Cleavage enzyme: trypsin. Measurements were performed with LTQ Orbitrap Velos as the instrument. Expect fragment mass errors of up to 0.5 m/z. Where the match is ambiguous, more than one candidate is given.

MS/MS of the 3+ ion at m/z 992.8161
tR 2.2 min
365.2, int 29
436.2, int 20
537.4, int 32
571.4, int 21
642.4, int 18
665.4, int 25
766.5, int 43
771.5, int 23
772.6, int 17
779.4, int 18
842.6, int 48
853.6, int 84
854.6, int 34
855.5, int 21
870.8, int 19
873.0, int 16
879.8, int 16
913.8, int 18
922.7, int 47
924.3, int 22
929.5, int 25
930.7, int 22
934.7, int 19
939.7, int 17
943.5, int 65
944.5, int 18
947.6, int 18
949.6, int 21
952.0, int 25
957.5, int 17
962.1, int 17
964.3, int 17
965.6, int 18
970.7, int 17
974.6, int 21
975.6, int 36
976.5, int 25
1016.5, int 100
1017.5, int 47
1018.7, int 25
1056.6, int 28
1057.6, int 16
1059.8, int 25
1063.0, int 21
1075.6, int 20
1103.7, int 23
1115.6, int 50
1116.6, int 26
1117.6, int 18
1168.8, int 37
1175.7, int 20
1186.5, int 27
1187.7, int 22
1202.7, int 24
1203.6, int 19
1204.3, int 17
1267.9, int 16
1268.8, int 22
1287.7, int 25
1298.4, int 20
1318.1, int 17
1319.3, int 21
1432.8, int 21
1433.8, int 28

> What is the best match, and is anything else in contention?
DLLTQAEATMTSAVSAVTAVYSTQTAM(ox)AK
Estimated probability: 0.99

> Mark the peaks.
{"y3": 365.2, "y4": 436.2, "y5": 537.4, "b5": 571.4, "b6": 642.4, "y6": 665.4, "y7": 766.5, "b7": 771.5, "b8": 842.6, "y8": 853.6, "y8 iso1": 854.6, "b19-H2O^2": 922.7, "b9": 943.5, "b9 iso1": 944.5, "y19^2": 952.0, "y9": 1016.5, "y9 iso1": 1017.5, "b10-H2O": 1056.6, "y22^2": 1103.7, "y10": 1115.6, "y10 iso1": 1116.6, "b11": 1175.7, "y25^2": 1267.9, "y12": 1287.7, "y26^2": 1318.1, "b14": 1432.8}